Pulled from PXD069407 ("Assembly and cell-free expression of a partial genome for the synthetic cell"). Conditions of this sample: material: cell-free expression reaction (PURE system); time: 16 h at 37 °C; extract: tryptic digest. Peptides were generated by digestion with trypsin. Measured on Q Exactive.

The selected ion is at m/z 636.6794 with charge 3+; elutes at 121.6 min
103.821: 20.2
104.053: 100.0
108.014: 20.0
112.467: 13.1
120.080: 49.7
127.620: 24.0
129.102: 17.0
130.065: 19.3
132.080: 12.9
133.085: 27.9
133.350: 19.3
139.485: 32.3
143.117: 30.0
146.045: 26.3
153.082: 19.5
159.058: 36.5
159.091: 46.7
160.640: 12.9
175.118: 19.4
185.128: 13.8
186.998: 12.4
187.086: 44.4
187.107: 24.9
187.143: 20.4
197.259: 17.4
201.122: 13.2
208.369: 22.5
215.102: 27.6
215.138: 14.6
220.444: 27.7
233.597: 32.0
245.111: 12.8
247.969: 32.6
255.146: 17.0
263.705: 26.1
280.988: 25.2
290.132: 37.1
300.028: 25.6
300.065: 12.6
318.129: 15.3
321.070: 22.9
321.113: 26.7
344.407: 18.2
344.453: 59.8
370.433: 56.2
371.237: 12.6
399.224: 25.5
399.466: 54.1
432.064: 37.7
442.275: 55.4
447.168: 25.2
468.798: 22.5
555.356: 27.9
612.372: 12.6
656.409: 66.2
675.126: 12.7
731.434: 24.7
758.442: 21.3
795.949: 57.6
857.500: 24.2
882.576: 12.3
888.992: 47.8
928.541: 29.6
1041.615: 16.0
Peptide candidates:
#1 MWEFFERLITIAVPR (near certain, 99%)
Formula: C91H138N22O21S
Backbone bonds with an ion: 9 of 14
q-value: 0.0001
Protein match: Large ribosomal subunit protein uL5 (rplE, P62401)
Residues: 96-110
Neutral mass: 1907.016 Da
Order not shown by the fragments: F4-R7, V13-P14
Ion assignments:
ion	m/z
y1	175.118
y3	371.237
y4	442.275
y5	555.356
y6	656.409
y8	882.576
y12++	731.434
y13++	795.949
y14++	888.992
b2	318.129
b3	447.168
y2-NH3	255.146
a2	290.132
immonium M	104.053
immonium F	120.080
immonium W	159.091